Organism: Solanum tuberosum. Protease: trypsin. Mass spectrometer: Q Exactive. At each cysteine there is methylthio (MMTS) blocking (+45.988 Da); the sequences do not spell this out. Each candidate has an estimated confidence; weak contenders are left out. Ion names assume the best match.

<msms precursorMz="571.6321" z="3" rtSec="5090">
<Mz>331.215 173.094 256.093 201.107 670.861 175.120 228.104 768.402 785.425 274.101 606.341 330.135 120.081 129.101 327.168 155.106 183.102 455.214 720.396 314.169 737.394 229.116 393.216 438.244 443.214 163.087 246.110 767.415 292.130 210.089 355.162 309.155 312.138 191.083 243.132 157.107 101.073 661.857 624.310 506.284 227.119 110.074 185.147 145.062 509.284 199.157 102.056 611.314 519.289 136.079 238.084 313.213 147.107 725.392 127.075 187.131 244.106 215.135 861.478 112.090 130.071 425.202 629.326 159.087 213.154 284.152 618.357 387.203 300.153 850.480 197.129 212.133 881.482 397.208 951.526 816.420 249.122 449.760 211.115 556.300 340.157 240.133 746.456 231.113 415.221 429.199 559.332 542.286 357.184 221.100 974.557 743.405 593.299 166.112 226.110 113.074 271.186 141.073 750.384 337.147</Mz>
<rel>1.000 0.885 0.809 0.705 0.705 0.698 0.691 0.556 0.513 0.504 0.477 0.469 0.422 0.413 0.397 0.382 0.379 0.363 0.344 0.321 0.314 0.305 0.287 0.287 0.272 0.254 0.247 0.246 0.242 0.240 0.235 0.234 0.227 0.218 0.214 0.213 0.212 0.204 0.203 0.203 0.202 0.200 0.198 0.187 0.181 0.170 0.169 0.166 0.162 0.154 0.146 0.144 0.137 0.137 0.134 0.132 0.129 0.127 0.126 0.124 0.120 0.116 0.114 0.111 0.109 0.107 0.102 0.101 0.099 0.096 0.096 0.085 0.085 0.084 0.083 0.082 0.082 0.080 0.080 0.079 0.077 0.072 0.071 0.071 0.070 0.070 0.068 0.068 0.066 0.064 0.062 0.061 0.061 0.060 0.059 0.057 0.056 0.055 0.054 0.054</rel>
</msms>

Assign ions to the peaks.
[(102.06, "imm(E)"), (145.06, "a_2"), (157.11, "y_1-H2O"), (166.11, "y_2 2+"), (175.12, "y_1"), (246.11, "a_3"), (256.09, "b_3-H2O"), (274.10, "b_3"), (300.15, "internal-VEA"), (314.17, "internal-AEL"), (331.22, "y_2"), (355.16, "b_4-H2O"), (393.22, "y_6 2+"), (429.20, "internal-VEAE"), (443.21, "internal-EAEL"), (449.76, "y_7 2+"), (455.21, "internal-PELD"), (559.33, "y_4"), (606.34, "y_10 2+"), (611.31, "internal-PELDR"), (661.86, "y_11-H2O 2+"), (670.86, "y_11 2+"), (720.40, "y_12 2+"), (767.42, "y_6-H2O"), (768.40, "y_6-NH3"), (785.43, "y_6"), (881.48, "y_7-NH3")]

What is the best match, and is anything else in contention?
DGTVEAELIPELDRR
Match confidence: very high

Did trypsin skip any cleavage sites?
Yes, 1: after R14.

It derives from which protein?
Isochorismatase-like domain-containing protein (KY290_000235, A0ABQ7WIU8), residues 85 to 99 (other genes whose proteins hold it: 1).

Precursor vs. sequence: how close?
theoretical_mz=571.6320; error=+0.2 ppm.

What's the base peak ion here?
The peak at m/z 331.215 is y_2: the last 2 residues (RR), charge 1+.